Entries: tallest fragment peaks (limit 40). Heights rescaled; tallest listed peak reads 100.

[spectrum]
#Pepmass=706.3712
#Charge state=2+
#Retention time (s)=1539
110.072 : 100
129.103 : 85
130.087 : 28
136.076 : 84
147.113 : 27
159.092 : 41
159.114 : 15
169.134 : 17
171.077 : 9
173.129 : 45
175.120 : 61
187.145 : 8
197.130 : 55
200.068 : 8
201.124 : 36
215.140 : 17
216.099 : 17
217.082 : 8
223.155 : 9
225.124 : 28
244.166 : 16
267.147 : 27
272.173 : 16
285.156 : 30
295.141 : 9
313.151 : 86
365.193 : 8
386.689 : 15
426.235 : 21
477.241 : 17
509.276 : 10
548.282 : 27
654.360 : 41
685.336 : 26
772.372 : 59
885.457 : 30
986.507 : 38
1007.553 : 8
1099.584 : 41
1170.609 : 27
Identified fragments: 175.120 = y1; 477.241 = y4; 548.282 = y5; 685.336 = y6; 772.372 = y7; 386.689 = y7^2; 885.457 = y8; 986.507 = y9; 1099.584 = y10; 200.068 = b2; 313.151 = b3; 426.235 = b4; 295.141 = b3-H2O; 509.276 = b5-H2O; 285.156 = a3; 173.129 = int(IS-CO); 187.145 = int(LT-CO); 197.130 = int(LT-H2O); 201.124 = int(IS); 215.140 = int(LT); 110.072 = imm(H)
Putative peptide: (+27.99)-NGILTISHATSNR
Posterior probability: 0.85
Alternatives: none in contention
Formula: C58H98N20O21
Theoretical neutral mass: 1410.7215 Da
Backbone bonds with an ion: 9 of 12
Source protein: Arf-GAP with SH3 domain, ANK repeat and PH domain-containing protein 1 (ASAP1, Q9ULH1)
Protein positions: 351-363
Precursor neutral mass: 1410.728 Da
Residues whose order the peaks leave open: N1-G2, T10-N12

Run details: Sample organism: Homo sapiens. Conditions of this sample: strain: HEK293T; material: mitochondrial lysate pull-down; treatment: bait: TRAP1 E115A/R402A (low ATPase). For digestion, trypsin was used. For these measurements the instrument was Q Exactive and fragmentation was done by HCD.